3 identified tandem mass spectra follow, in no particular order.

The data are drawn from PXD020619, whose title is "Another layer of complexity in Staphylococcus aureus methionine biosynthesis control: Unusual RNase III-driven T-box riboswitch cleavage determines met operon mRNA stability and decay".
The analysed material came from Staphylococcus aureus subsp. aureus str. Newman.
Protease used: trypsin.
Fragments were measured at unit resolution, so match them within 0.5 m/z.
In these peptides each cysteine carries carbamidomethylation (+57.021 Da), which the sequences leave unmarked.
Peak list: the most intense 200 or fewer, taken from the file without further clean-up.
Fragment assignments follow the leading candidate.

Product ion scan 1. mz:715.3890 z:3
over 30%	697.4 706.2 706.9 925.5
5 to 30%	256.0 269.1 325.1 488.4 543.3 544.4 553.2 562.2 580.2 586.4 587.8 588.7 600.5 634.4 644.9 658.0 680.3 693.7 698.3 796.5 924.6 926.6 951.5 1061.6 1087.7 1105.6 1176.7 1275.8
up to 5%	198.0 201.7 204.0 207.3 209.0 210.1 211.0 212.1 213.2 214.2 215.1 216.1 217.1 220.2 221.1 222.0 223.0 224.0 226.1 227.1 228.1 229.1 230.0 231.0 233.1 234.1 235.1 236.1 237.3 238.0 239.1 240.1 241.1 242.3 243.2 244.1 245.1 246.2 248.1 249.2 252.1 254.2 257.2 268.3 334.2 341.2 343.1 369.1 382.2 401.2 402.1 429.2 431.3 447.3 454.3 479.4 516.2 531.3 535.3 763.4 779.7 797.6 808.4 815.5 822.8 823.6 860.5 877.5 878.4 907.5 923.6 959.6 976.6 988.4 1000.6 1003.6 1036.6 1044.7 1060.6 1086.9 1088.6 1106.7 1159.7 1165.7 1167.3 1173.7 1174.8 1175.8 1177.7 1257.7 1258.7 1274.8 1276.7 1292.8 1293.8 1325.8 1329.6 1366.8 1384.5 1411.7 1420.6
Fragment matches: y9^2+ 531.3 | b5 586.4 | y10^2+ 587.8 | y5 634.4 | y11^2+ 644.9 | b13^2+ 706.9 | y15^2+ 808.4 | y9 1061.6
Top hit: LRQMGVDGLITDNPNLFIK (very high, 98%)
Formula: C95H158N26O28S | Calculated monoisotopic mass: 2143.1460 Da | Backbone bonds with an ion: 7 of 18 | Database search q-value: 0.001 | From protein: Glycerophosphoryl diester phosphodiesterase (ugpQ_3, A0AB74Q1M4) | Neutral mass: 2143.145 Da | Stretches of unproven order: L1-M4, V6-G8, T11-N13, N15-K19

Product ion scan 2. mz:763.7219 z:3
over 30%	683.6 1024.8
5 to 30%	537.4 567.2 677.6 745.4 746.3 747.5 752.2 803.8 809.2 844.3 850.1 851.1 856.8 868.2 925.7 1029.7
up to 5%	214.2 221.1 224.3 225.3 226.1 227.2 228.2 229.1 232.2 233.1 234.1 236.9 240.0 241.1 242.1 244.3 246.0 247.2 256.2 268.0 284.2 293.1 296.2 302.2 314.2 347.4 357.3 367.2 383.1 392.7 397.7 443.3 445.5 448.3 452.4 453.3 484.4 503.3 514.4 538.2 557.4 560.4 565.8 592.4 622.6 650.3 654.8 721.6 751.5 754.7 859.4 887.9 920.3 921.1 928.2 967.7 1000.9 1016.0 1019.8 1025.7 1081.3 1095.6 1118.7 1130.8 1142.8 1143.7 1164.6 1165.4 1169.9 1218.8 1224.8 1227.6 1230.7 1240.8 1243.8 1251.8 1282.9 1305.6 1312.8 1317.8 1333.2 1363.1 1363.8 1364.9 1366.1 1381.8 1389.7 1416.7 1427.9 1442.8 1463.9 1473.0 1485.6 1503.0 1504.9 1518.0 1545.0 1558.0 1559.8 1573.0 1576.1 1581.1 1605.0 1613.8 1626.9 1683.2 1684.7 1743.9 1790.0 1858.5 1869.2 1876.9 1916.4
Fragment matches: b5-H2O 537.4 | b5-H2O M+1 538.2 | y11^2+ 622.6 | y18^3+ 683.6 | y14^2+ 803.8 | y15^2+ 868.2 | y16^2+ 925.7 | y18^2+ 1024.8 | y19^2+ 1081.3
Top hit: QLPTDETNFIYHVAQQVASK (high, 90%)
Formula: C102H157N27O33 | Calculated monoisotopic mass: 2288.1437 Da | Backbone bonds with an ion: 6 of 19 | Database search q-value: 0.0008 | From protein: Homoserine kinase (thrB, A6QGN2) | Neutral mass: 2288.144 Da | Stretches of unproven order: P3-T4, T7-F9, I10-K20

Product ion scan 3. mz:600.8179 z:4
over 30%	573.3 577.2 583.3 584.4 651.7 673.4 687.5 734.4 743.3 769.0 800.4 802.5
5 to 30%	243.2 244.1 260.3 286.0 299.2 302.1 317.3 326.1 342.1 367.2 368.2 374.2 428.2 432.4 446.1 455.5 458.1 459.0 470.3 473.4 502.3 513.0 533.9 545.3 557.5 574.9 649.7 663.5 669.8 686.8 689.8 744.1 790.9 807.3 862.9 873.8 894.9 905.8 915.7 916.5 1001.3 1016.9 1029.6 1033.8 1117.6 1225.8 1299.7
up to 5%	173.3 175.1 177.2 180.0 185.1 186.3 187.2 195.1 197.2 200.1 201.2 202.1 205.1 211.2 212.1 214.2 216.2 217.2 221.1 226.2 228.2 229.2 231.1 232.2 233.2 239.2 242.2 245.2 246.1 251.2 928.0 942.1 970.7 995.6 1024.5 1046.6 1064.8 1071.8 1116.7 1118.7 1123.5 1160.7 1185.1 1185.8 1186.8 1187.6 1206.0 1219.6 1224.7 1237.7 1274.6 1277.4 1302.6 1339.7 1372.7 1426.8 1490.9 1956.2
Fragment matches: y2-H2O 242.2 | y2-NH3 243.2 | y2 260.3 | y3-H2O 299.2 | b3 302.1 | y3 317.3 | y4 432.4 | b5 470.3 | y5 545.3 | b13^2+ 651.7 | y7 673.4 | b14^2+ 686.8 | b15^2+ or y15^2+ 743.3 | b16-H2O^2+ 790.9 | b16^2+ 800.4 | y8 802.5 | y17^2+ 873.8 | y9 or b9 915.7 | b10-NH3 1029.6 | b10 1046.6 | b11 1117.6 | b14 1372.7
Top hit: SVDPAANPYMALAAILEAGLDGIK (very high, 99%)
Formula: C107H174N26O34S | Calculated monoisotopic mass: 2399.2406 Da | Backbone bonds with an ion: 13 of 23 | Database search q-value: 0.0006 | Neutral mass: 2399.242 Da | Stretches of unproven order: S1-D3, P4-A5, A6-N7, P8-M10, L12-A13, A18-G19, I23-K24